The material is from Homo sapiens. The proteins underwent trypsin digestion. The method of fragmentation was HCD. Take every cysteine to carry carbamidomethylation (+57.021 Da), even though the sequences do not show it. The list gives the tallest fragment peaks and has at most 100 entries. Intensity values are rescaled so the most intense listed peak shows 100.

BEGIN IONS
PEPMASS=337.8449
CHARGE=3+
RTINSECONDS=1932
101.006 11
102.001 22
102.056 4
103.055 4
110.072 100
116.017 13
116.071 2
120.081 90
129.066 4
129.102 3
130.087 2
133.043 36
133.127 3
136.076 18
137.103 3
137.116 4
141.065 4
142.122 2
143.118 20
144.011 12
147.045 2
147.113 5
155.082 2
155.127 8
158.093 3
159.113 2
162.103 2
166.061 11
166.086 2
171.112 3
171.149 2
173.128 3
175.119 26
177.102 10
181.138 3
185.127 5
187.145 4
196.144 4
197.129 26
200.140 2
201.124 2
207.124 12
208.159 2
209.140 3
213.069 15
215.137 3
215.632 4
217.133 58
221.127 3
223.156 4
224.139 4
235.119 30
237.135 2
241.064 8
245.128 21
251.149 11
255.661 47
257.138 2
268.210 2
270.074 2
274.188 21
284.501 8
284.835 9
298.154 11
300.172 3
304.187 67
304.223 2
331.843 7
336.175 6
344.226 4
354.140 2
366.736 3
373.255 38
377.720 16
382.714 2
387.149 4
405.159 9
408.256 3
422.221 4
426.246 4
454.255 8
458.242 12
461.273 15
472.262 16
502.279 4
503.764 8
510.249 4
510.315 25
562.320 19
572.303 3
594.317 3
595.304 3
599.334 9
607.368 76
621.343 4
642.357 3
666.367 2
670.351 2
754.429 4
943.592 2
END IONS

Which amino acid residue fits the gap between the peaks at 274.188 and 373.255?
Spacing 99.067 -> valine (V), residue mass 99.068.

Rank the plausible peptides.
#1 CPFPHVVR - near certain

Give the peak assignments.
110.072 [immonium H], 120.081 [immonium F], 133.043 [a_1], 158.093 [y_1-NH3], 175.119 [y_1], 207.124 [int PH-CO], 209.140 [int HV-CO], 217.133 [int PF-CO], 235.119 [int PH], 237.135 [int HV], 245.128 [int PF], 255.661 [y_4^2], 274.188 [y_2], 284.501 [y_7^3], 284.835 [y_7^3 13C], 304.187 [y_5^2], 331.843 [precursor-H2O^3], 373.255 [y_3], 377.720 [y_6^2], 387.149 [b_3-H2O], 405.159 [b_3], 426.246 [y_7^2], 510.315 [y_4], 607.368 [y_5], 754.429 [y_6]